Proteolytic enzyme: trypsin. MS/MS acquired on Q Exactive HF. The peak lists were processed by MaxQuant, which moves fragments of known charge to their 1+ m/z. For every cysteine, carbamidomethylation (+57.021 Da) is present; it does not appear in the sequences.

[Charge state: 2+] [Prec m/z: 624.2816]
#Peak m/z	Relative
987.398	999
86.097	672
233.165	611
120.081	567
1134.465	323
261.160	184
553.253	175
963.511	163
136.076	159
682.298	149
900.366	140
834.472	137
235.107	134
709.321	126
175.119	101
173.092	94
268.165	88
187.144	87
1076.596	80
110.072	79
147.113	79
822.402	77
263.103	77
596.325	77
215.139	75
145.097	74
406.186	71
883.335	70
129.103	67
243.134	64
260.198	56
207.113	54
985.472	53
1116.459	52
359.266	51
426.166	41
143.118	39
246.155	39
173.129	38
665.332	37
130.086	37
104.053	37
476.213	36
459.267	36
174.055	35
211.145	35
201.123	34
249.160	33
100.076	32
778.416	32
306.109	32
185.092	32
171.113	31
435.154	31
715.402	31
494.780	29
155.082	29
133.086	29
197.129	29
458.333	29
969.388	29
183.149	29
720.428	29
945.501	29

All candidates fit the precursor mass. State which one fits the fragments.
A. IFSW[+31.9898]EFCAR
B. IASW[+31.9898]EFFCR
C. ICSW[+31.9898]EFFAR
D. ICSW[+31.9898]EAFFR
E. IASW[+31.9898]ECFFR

Option A.

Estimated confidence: 90%
Fragment ions: immonium L/I = 86.097; immonium F = 120.081; y(1) = 175.119; internal FS-CO = 207.113; a(2) = 233.165; internal FS = 235.107; y(2) = 246.155; b(2) = 261.160; internal SW[+31.9898] = 306.109; y(3) = 406.186; y(4) = 553.253; y(5) = 682.298; y(6)-NH3 = 883.335; y(6) = 900.366; y(7)-H2O = 969.388; y(7) = 987.398; y(8)-H2O = 1116.459; y(8) = 1134.465